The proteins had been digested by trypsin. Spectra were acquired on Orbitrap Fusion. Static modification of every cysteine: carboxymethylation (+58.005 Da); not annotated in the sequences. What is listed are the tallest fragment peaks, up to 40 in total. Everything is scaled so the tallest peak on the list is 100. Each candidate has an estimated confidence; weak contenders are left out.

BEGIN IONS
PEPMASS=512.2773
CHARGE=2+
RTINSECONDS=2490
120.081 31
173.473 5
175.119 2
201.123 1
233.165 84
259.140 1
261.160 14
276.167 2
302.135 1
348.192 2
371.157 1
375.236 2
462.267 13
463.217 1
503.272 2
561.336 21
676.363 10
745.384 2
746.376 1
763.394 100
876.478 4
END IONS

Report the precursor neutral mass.
Multiplying (m/z − 1.00728) by 2 gives a neutral mass of 1022.540 Da.

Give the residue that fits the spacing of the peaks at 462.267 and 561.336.
Delta = 99.069; match: valine (V) (residue mass 99.068).

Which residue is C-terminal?
Arginine [R].

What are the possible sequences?
FISDVSVTR (99%)

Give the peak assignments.
y7: 763.39
a2: 233.17
imm F: 120.08
y5: 561.34
b2: 261.16
y4: 462.27
y6: 676.36
y8: 876.48
y1: 175.12
y7-H2O: 745.38
y3: 375.24
y2: 276.17
precursor-H2O²⁺: 503.27
b3: 348.19
y2-NH3: 259.14
internal SDV: 302.14
internal IS: 201.12
b4: 463.22